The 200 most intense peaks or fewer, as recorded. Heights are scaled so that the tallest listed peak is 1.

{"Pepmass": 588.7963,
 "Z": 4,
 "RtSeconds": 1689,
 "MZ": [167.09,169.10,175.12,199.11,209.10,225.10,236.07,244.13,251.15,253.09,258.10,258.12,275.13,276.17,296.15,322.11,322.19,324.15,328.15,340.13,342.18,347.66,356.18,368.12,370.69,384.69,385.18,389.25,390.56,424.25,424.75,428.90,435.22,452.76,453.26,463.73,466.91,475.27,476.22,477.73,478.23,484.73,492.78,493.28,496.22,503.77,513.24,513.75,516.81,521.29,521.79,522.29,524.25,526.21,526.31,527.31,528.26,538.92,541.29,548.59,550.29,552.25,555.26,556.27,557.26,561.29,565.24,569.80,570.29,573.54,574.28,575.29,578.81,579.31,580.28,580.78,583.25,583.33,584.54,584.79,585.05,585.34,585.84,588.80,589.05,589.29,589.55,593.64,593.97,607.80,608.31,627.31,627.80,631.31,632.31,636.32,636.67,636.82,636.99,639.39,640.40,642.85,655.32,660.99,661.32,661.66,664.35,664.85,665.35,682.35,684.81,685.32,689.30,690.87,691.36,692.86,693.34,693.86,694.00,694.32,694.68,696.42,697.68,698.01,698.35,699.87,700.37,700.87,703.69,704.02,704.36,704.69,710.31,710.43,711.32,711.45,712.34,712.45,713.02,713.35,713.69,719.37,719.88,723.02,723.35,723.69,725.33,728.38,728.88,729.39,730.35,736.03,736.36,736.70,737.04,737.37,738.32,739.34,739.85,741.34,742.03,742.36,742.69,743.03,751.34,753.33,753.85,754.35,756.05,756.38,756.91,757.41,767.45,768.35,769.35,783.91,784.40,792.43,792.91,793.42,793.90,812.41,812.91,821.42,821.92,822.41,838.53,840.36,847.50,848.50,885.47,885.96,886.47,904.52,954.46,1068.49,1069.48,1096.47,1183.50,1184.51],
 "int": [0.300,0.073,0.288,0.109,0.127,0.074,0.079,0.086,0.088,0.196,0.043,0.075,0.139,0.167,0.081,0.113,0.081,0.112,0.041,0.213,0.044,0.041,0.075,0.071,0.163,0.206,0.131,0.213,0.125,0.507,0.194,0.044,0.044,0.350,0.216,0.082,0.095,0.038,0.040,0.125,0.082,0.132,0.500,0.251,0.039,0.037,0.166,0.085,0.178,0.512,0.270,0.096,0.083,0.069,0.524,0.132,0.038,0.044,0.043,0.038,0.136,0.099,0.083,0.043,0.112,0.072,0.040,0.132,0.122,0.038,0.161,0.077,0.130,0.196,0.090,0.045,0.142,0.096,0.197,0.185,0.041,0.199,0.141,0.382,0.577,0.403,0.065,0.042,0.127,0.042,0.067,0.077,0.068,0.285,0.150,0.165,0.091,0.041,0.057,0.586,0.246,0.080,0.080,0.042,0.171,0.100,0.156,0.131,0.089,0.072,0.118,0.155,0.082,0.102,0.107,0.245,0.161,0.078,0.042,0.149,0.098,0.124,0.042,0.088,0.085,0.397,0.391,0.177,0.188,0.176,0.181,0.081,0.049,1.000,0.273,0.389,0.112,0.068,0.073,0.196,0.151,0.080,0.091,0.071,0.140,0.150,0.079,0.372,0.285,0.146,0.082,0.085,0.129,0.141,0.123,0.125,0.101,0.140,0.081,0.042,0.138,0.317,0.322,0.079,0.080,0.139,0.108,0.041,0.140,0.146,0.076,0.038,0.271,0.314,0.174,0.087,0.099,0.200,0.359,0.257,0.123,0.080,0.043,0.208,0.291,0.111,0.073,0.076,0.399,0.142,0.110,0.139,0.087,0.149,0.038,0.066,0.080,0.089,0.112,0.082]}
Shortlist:
  KSGVSDH(+57.02)WALDDHHALHLTR (uncertain, 45%)
  KSGVSD(+57.02)HWALDDHHALHLTR (outside chance, 10%)
  K(+57.02)SGVSDHWALDDHHALHLTR (outside chance, 5%)
The site of the modification is ambiguous.
Observed mass: 2351.156 Da
Assigned peaks under the best match:
175.12  y1 +R
276.17  y2 +T
389.25  y3 +L
526.31  y4 +H
639.39  y5 +L
710.43  y6 +A
847.50  y7 +H
424.25  y7(2+)
492.78  y8(2+) +H
550.29  y9(2+) +D
607.80  y10(2+) +D
664.35  y11(2+) +L
699.87  y12(2+) +A
466.91  y12(3+)
792.91  y13(2+) +W
593.64  y14(3+) +H(+57.02)
660.99  y16(3+) +SD
694.00  y17(3+) +V
713.02  y18(3+) +G
742.03  y19(3+) +S
574.28  b6
384.69  b7(2+) +H(+57.02)
477.73  b8(2+) +W
513.24  b9(2+) +A
627.31  b11(2+) +LD
684.81  b12(2+) +D
541.29  y9-18(2+)
690.87  y12-18(2+)
784.40  y13-17(2+)
199.11  b2-17
556.27  b6-18
557.26  b6-17
751.34  b7-17
584.54  parent-17(4+)
588.80  parent(4+)
209.10  internal-HA
225.10  internal-DH-28
244.13  internal-SGV
251.15  internal-LH
253.09  internal-DH
258.12  internal-WA
275.13  internal-HH
322.19  internal-HAL
368.12  internal-DDH
496.22  internal-VSDH(+57.02)
385.18  b7(2+)+i
424.75  y7(2+)+i
478.23  b8(2+)+i
493.28  y8(2+)+i
513.75  b9(2+)+i
527.31  y4+i
584.79  parent-17(4+)+i
585.05  parent-17(4+)+2i
589.05  parent(4+)+i
589.29  parent(4+)+2i
589.55  parent(4+)+3i
627.80  b11(2+)+i
640.40  y5+i
664.85  y11(2+)+i
665.35  y11(2+)+2i
685.32  b12(2+)+i
691.36  y12-18(2+)+i
700.37  y12(2+)+i
700.87  y12(2+)+2i
742.36  y19(3+)+i
742.69  y19(3+)+2i
743.03  y19(3+)+3i
793.42  y13(2+)+i
848.50  y7+i

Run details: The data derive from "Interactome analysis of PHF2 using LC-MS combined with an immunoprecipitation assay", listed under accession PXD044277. The sample comes from Homo sapiens. Recorded for this sample: strain: HepG2; material: cells; genotype: overexpression of Flag/SBP-tagged PHF2; extract: streptavidin affinity pull-down; treatment: bait: Flag/SBP-PHF2. Proteolytic enzyme: trypsin. Instrument = Q Exactive; fragmentation = HCD.